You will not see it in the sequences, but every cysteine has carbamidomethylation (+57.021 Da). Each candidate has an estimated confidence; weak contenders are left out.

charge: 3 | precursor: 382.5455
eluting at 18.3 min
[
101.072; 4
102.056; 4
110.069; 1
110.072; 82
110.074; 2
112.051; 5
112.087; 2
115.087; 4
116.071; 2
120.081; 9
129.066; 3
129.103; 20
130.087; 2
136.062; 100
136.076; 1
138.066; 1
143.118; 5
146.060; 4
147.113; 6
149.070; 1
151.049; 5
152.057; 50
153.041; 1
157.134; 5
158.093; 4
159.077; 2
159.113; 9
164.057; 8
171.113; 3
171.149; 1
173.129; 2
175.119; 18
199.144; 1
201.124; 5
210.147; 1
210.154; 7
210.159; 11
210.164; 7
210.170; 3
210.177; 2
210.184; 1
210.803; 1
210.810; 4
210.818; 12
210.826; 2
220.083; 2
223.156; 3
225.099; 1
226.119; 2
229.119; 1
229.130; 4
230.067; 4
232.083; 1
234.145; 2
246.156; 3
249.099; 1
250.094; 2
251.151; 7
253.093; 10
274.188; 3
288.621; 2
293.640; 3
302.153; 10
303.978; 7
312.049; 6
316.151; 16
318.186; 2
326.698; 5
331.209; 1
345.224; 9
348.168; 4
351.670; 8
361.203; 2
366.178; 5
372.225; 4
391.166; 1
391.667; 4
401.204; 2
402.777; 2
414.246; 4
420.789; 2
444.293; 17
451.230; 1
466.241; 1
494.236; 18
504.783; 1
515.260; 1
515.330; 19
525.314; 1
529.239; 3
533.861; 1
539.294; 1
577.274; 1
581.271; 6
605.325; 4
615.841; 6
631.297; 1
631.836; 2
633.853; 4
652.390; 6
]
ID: HDLQHAVVAR (0.99)
Intensity explained: 37%; Cleavages seen: 9 of 9; Protein's organism: Mus musculus; Order not fixed by the main ion series: none
Assignments:
101.072 → imm Q
110.072 → imm H
112.087 → imm R-NH3
158.093 → y1-NH3
175.119 → y1
225.099 → a2
229.130 → y2-NH3
246.156 → y2
253.093 → b2
316.151 → b5²⁺
318.186 → y6-NH3²⁺
326.698 → y6²⁺
345.224 → y3
348.168 → b3-H2O
351.670 → b6²⁺
366.178 → b3
401.204 → b7²⁺
444.293 → y4
466.241 → a4
494.236 → b4
504.783 → y9²⁺
515.330 → y5
631.297 → b5
652.390 → y6

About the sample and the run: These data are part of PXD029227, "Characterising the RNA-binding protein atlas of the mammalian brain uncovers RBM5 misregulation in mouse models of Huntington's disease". The sample originates from Mus musculus. Experimental condition: material: brain hemisphere dissociated cells; genotype: wild type (R6/2 littermate); treatment: UV cross-linked (254 nm); extract: oligo(dT) pull-down of RNA-bound peptides; method: Q Exactive HF, C18 nanoLC, DDA. Proteolytic enzyme: trypsin. Fragmentation was carried out by HCD.